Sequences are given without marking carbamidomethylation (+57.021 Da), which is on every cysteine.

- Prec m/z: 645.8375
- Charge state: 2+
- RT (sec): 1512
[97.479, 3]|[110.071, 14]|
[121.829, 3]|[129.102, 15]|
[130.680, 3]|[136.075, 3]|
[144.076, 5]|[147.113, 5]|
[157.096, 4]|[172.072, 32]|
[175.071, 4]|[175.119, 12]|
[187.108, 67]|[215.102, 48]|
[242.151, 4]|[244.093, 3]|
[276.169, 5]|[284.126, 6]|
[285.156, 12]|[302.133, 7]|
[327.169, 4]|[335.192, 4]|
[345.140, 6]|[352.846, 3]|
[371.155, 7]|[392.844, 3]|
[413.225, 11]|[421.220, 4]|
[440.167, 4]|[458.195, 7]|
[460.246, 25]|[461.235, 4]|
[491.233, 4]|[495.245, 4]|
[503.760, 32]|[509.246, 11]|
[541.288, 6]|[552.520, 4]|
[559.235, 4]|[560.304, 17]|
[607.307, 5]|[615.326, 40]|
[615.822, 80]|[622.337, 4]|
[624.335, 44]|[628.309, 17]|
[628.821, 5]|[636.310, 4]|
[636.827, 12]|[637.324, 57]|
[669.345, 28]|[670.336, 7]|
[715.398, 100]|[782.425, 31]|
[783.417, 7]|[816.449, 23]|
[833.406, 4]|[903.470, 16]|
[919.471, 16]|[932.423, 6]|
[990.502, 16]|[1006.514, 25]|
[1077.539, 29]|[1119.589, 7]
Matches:
1) [Carbamyl]-QLSHLQQHTR - 0.99
Chemical formula: C53H87N21O17 | Calculated mass: 1289.6589 Da | Precursor error: +1.2 ppm | Matched intensity: 37% | Bond coverage: 9 of 9 | Order taken from the database: none
Ions assigned: 175.119 y1 | 276.169 y2 | 413.225 y3 | 541.288 y4 | 669.345 y5 | 782.425 y6 | 919.471 y7 | 460.246 y7^2 | 1006.514 y8 | 503.760 y8^2 | 1119.589 y9 | 560.304 y9^2 | 172.072 b1 | 285.156 b2 | 509.246 b4 | 622.337 b5 | 495.245 y8-17^2 | 491.233 b4-18 | 144.076 a1 | 636.827 p-18^2 | 637.324 p-17^2 | 110.071 imm H

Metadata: In terms of species, the sample is from Homo sapiens. Sample details: strain: U2OS; extract: His10-SUMO-2 conjugate purification (denaturing). Digestion enzyme: trypsin. These are HCD spectra.